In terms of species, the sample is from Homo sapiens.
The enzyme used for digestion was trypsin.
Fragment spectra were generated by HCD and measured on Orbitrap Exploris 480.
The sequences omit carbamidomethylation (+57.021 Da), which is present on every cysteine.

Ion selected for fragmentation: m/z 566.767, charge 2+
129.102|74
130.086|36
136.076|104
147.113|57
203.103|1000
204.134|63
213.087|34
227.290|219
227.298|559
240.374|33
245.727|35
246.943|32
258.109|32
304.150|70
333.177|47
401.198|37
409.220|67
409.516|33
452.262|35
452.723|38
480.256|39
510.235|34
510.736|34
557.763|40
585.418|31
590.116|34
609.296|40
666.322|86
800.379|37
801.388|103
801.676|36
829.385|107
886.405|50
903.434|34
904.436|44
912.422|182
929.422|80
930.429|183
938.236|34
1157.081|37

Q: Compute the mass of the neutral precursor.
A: It is 1131.519 Da, since (m/z − 1.00728) × 2 gives that value.

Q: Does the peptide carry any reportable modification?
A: Negative.

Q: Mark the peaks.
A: immonium Y at 136.08, y2 at 203.10, internal AEG at 258.11, y3 at 304.15, b4 at 409.22, a5 at 452.26, b5 at 480.26, precursor-H2O^2 at 557.76, b6 at 609.30, b7 at 666.32, a8 at 801.39, b8 at 829.39, b9-H2O at 912.42, b9 at 930.43

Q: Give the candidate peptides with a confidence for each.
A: {"VTAHAEGYTPS": 0.99}

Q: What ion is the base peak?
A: The ion at m/z 203.103 is y2, corresponding to the last 2 residues (PS), charge 1+.